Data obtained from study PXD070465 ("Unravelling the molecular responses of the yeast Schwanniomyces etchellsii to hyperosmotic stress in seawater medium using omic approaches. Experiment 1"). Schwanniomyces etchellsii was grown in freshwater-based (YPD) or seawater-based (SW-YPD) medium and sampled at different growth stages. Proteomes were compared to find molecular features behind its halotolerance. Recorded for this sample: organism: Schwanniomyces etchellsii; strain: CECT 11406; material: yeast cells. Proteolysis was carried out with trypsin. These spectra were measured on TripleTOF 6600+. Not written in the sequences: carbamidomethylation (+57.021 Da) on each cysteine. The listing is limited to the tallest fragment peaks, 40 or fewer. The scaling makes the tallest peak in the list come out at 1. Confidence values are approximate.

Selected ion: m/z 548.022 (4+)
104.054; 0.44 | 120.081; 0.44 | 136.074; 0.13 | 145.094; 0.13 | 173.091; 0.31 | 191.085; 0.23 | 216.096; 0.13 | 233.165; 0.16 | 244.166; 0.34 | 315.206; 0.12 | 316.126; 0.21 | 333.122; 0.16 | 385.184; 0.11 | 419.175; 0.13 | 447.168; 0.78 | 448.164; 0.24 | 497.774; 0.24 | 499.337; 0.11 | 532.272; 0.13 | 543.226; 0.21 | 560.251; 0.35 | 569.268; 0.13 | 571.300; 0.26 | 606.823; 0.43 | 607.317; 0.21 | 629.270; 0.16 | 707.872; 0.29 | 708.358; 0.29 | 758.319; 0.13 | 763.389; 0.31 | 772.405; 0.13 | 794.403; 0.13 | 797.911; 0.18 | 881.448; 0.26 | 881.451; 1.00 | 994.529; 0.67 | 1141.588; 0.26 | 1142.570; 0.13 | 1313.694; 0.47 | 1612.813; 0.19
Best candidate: MSNNISQTTAFISDINHAPK
Conf.: 99%
PTMs: none
Formula: C93H149N27O32S
Theoretical neutral mass: 2188.0583 Da
Share of listed intensity explained: 70%
Backbone bonds with an ion: 12 of 19
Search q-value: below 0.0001
Residues whose order the peaks leave open: M1-N3, S6-Q7, D14-H17, P19-K20
Interpreted peaks: y2 at 244.17 | y3 at 315.21 | y7 at 794.40 | y8 at 881.45 | y9 at 994.53 | y9++ at 497.77 | y10 at 1141.59 | y10++ at 571.30 | y11++ at 606.82 | y12 at 1313.69 | y13++ at 707.87 | b3 at 333.12 | b4 at 447.17 | b5 at 560.25 | y14-NH3++ at 763.39 | y15-NH3 at 1612.81 | b5-NH3 at 543.23 | b6-H2O at 629.27 | b7-NH3 at 758.32 | a2 at 191.09 | internal-TA at 173.09 | internal-SQ at 216.10 | internal-SNN at 316.13 | imm M at 104.05 | imm F at 120.08